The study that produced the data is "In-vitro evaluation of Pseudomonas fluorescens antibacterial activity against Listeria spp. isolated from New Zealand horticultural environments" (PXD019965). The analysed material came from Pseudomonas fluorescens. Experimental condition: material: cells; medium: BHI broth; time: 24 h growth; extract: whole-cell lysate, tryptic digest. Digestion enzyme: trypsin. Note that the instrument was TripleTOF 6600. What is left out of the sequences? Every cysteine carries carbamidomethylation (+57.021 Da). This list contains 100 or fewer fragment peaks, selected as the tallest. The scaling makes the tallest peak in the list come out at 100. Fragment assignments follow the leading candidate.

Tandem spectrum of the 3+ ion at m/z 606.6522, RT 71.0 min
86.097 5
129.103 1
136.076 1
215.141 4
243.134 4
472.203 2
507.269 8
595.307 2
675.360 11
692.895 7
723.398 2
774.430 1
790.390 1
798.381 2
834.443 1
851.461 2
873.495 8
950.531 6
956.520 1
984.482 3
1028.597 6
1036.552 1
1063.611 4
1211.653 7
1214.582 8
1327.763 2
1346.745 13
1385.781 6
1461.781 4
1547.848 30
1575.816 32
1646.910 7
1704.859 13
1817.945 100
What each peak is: {"595.31": "y5", "723.40": "y6 +K", "851.46": "y7 +Q", "950.53": "y8 +V", "1063.61": "y9 +L", "1346.75": "y11 +PW", "1461.78": "y12 +D", "1575.82": "y13 +N", "1704.86": "y14 +E", "243.13": "b2 +LE", "472.20": "b4 +ND", "129.10": "y1-18", "834.44": "y7-17", "215.14": "a2", "1817.95": "precursor", "86.10": "immonium L/I"}
Possible identities:
1. LENDPWLVQKAEFTK | 0.99
Modifications: none
Calculated mass: 1816.9359 Da
Mass error: -0.6 ppm
Bond coverage: 9 of 14
Order not shown by the fragments: P5-W6, A11-K15